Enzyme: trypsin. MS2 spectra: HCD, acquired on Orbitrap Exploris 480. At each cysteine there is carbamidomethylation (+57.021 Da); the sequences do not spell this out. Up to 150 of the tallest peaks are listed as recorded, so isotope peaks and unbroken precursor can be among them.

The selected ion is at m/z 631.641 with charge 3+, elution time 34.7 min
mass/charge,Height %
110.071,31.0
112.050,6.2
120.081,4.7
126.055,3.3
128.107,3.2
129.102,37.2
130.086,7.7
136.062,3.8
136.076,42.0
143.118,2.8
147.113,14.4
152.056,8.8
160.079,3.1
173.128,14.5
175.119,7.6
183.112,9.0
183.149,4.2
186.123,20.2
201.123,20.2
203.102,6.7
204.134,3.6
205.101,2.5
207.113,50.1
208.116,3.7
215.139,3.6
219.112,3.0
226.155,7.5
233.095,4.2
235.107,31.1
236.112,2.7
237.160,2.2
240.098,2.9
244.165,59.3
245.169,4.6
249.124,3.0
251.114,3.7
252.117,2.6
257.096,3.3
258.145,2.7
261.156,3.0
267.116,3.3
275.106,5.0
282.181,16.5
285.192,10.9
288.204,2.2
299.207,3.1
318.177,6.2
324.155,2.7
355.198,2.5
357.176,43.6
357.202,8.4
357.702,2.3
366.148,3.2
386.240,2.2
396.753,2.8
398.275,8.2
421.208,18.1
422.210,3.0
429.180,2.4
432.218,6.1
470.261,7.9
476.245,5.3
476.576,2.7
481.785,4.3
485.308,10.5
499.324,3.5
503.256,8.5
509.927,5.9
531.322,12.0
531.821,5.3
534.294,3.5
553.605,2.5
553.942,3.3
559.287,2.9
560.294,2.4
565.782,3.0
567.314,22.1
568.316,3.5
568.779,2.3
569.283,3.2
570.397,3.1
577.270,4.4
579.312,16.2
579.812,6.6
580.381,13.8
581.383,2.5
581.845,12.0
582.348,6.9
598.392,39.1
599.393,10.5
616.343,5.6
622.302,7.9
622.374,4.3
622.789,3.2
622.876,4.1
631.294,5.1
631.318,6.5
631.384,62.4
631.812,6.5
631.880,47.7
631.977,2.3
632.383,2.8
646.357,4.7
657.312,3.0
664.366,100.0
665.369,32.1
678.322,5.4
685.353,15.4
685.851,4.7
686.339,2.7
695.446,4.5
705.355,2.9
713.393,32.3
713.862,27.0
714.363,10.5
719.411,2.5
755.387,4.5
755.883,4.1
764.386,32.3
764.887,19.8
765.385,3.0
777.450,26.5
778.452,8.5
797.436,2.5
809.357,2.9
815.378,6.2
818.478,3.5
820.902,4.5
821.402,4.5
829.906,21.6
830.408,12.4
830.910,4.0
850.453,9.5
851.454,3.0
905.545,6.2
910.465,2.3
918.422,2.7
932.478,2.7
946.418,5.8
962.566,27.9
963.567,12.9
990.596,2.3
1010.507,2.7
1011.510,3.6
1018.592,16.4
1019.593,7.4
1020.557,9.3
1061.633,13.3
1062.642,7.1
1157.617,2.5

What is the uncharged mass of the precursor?
Result 1891.901 Da; calc: (m/z − 1.00728) × 3.

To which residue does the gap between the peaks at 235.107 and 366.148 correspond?
Peak-to-peak difference 131.041; matches methionine (M), residue mass 131.040.

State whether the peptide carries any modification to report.
No, none to report.

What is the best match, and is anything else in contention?
AYMTGPDHGIHPLANGGGK (confident)

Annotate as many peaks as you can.
a2 (207.113) | imm Y (136.076) | y1-H2O (129.102) | y16^2 (764.386) | y8 (713.393) | b2 (235.107) | imm H (110.071) | y15^2 (713.862) | y17^2 (829.906) | y2-H2O (186.123) | y16^2 M+1 (764.887) | internal-PLA (282.181) | y12^2 (579.312) | y14^2 (685.353) | y1 (147.113) | y17^2 M+1 (830.408) | y15^2 M+1 (714.363) | y9 (850.453) | y11 (1020.557) | y6 (503.256) | y8^2 (357.202) | y1-NH3 (130.086) | y12^2 M+1 (579.812) | y4 (318.177) | y5 (432.218) | y16^3 (509.927) | y7 (616.343) | y14^2 M+1 (685.851) | y17-H2O^2 M+1 (821.402) | y17-H2O^2 (820.902) | y16-H2O^2 (755.387) | y16-H2O^2 M+1 (755.883) | y17^2 M+2 (830.910) | a2 M+1 (208.116) | y2 (204.134) | y17^3 M+1 (553.942) | b3 (366.148) | y16^2 M+2 (765.385) | internal-PDHGIH (657.312) | y3 (261.156) | y9 M+1 (851.454) | y15-NH3^2 (705.355) | b2 M+1 (236.112) | y12 (1157.617) | y17^3 (553.605) | y8^2 M+1 (357.702)
Probable co-eluting peptide: VTVGKLPPPEPK (2+, m/z 631.38): b2 (201.123) | y2 (244.165) | y4 (470.261) | b5 (485.308) | y5 (567.314) | b6 (598.392) | y6 (664.366) | b7 (695.446) | y7 (777.450) | y8 (905.545) | y9 (962.566) | b10 (1018.592) | y10 (1061.633)